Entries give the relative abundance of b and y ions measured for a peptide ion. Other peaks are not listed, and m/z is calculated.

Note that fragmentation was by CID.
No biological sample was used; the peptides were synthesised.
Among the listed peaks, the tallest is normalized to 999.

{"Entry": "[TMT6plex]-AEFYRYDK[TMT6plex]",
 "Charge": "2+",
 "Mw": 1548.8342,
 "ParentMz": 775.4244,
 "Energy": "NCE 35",
 "mz_array": [376.276, 430.250, 448.745, 487.269, 491.303, 530.277, 560.803, 577.318, 587.790, 625.324, 654.366, 740.382, 810.467, 896.483, 973.530, 1059.546, 1120.599, 1174.573, 1249.641],
 "intensity_array": [699, 60, 30, 10, 30, 20, 70, 30, 519, 30, 70, 240, 10, 40, 40, 30, 70, 999, 40],
 "label": ["y1", "b2", "b5(2+)", "y5(2+)", "y2", "b6(2+)", "y6(2+)", "b3", "b7(2+)", "y7(2+)", "y3", "b4", "y4", "b5", "y5", "b6", "y6", "b7", "y7"]}

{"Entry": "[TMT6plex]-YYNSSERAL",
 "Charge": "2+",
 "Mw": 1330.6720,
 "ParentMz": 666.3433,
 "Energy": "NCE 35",
 "mz_array": [203.139, 359.240, 393.234, 470.230, 488.283, 556.297, 565.277, 575.315, 600.796, 670.340, 757.372, 776.390, 844.404, 939.453, 973.446],
 "intensity_array": [20, 390, 360, 30, 50, 340, 999, 120, 210, 280, 300, 260, 330, 629, 669],
 "label": ["y2", "y3", "b1", "y8(2+)", "y4", "b2", "b7(2+)", "y5", "b8(2+)", "b3", "b4", "y7", "b5", "y8", "b6"]}

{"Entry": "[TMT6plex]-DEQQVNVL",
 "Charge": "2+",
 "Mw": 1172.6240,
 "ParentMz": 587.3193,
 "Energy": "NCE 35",
 "mz_array": [231.170, 345.197, 474.240, 572.340, 730.357, 829.425, 943.468],
 "intensity_array": [167, 333, 666, 666, 500, 999, 666],
 "label": ["y2", "b1", "b2", "y5", "b4", "b5", "b6"]}

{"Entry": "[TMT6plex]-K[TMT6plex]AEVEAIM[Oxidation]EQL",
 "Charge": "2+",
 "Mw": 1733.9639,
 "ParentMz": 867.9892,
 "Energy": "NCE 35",
 "mz_array": [260.160, 508.313, 536.238, 543.832, 587.428, 600.374, 649.323, 658.465, 673.891, 738.413, 787.508, 802.442, 849.402, 886.576, 1015.619, 1086.656, 1199.740, 1346.775, 1475.818],
 "intensity_array": [20, 70, 40, 170, 60, 320, 30, 20, 220, 430, 70, 999, 10, 90, 150, 130, 260, 40, 20],
 "label": ["y2", "b5(2+)", "y4", "b6(2+)", "b1", "b7(2+)", "y5", "b2", "b8(2+)", "b9(2+)", "b3", "b10(2+)", "y7", "b4", "b5", "b6", "b7", "b8", "b9"]}

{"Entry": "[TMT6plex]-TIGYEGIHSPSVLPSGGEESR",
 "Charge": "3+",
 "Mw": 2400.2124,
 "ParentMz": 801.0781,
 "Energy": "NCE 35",
 "mz_array": [262.151, 331.218, 391.194, 409.686, 444.302, 466.228, 501.323, 550.801, 577.258, 594.317, 607.804, 634.279, 642.843, 651.320, 664.387, 686.359, 719.850, 721.311, 735.893, 776.392, 792.435, 793.429, 818.364, 840.962, 850.451, 884.478, 912.988, 931.448, 963.535, 979.466, 1006.020, 1030.516, 1070.542, 1100.594, 1114.058, 1117.548, 1187.626, 1214.601, 1284.679, 1301.633, 1438.692],
 "intensity_array": [70, 20, 30, 20, 30, 20, 50, 699, 20, 849, 70, 110, 50, 60, 90, 90, 190, 150, 380, 20, 330, 390, 999, 20, 260, 10, 20, 360, 809, 20, 60, 80, 130, 120, 30, 100, 100, 979, 20, 310, 20],
 "label": ["y2", "b1", "y3", "y8(2+)", "b2", "y9(2+)", "b3", "b8(2+)", "y5", "b9(2+)", "y12(2+)", "y6", "b10(2+)", "y13(2+)", "b4", "b11(2+)", "y14(2+)", "y7", "b12(2+)", "y15(2+)", "b13(2+)", "b5", "y8", "b14(2+)", "b6", "b15(2+)", "b16(2+)", "y9", "b7", "y19(2+)", "b18(2+)", "y10", "b19(2+)", "b8", "b20(2+)", "y11", "b9", "y12", "b10", "y13", "y14"]}

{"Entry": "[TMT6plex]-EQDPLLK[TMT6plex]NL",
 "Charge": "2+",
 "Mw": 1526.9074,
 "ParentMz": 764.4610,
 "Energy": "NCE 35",
 "mz_array": [359.213, 487.271, 585.358, 602.298, 603.403, 641.892, 698.914, 699.351, 716.487, 812.435, 829.571, 925.519, 926.624, 1041.651, 1169.709],
 "intensity_array": [70, 60, 20, 999, 280, 120, 140, 290, 60, 40, 10, 90, 939, 40, 40],
 "label": ["b1", "b2", "y8(2+)", "b3", "y3", "b7(2+)", "b8(2+)", "b4", "y4", "b5", "y5", "b6", "y6", "y7", "y8"]}

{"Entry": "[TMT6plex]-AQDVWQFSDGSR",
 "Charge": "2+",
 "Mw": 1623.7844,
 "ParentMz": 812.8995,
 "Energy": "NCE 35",
 "mz_array": [301.207, 319.172, 429.266, 434.199, 521.231, 544.293, 643.361, 668.300, 796.358, 829.441, 957.499, 982.438, 1081.506, 1104.568, 1191.600, 1196.533, 1306.627, 1324.592, 1363.648, 1450.680],
 "intensity_array": [130, 490, 110, 20, 50, 999, 300, 110, 100, 130, 260, 210, 749, 160, 70, 110, 789, 90, 30, 50],
 "label": ["b1", "y3", "b2", "y4", "y5", "b3", "b4", "y6", "y7", "b5", "b6", "y8", "y9", "b7", "b8", "y10", "b9", "y11", "b10", "b11"]}

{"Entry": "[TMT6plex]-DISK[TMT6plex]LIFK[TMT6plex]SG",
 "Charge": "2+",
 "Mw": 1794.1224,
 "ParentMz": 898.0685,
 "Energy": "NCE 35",
 "mz_array": [345.197, 458.281, 508.331, 520.329, 545.313, 564.873, 625.915, 638.407, 667.398, 669.431, 725.974, 780.482, 817.036, 860.552, 902.571, 1015.655, 1128.739, 1250.824, 1275.808, 1337.856, 1450.940],
 "intensity_array": [80, 30, 30, 90, 20, 30, 30, 30, 210, 80, 999, 140, 470, 130, 60, 150, 160, 30, 90, 70, 50],
 "label": ["b1", "b2", "b5(2+)", "y3", "b3", "b6(2+)", "y7(2+)", "b7(2+)", "y4", "y8(2+)", "y9(2+)", "y5", "b8(2+)", "b9(2+)", "b4", "b5", "b6", "y7", "b7", "y8", "y9"]}

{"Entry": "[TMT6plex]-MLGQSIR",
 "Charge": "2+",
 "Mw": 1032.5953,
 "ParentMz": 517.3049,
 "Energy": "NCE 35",
 "mz_array": [175.119, 361.211, 474.295, 531.316, 560.315, 659.375, 673.399, 746.407, 859.491],
 "intensity_array": [599, 599, 400, 200, 400, 799, 799, 999, 599],
 "label": ["y1", "b1", "b2", "b3", "y5", "b4", "y6", "b5", "b6"]}